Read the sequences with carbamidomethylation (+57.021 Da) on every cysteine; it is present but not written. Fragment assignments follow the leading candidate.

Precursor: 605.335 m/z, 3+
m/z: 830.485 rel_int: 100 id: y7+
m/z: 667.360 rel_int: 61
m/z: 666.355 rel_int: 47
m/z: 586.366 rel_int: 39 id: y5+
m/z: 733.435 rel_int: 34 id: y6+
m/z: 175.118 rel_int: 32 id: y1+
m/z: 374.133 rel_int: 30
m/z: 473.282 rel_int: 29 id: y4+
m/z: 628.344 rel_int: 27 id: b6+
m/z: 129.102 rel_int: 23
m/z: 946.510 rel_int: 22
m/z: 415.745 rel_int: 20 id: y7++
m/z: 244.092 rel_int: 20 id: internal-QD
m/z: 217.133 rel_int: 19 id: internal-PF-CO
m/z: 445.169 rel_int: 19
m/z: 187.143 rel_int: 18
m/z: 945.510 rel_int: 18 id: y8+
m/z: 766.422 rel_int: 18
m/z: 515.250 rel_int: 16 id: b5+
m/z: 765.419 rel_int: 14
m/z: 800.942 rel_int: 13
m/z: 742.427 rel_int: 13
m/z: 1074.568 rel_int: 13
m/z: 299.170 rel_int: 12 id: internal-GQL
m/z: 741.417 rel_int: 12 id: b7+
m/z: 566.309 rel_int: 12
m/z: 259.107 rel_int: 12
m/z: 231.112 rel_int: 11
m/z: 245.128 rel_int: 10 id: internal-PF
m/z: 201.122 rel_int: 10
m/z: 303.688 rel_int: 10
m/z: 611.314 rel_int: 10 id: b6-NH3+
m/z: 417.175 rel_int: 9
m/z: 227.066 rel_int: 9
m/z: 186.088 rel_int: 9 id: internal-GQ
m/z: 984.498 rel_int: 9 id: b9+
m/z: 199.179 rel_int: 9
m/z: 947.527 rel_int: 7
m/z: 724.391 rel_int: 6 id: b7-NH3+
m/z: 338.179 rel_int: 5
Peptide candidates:
1. SNKGQLLQDPFLNALR 99%
Mods: none
Matched intensity: 52%
Bonds covered: 9 of 15
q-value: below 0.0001

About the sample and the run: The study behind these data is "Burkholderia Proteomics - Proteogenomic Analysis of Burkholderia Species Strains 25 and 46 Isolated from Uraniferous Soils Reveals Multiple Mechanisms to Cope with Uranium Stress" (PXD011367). The biological material was derived from Burkholderia sp. H5.7(2011). Sample details: strain: SRS-46; genome: SAMN08567954; material: cells; treatment: uranyl nitrate; dose: 1000 µM uranium; time: 1 day; medium: 4 M medium with 0.04% yeast extract. Digest: trypsin. The data come from Q Exactive.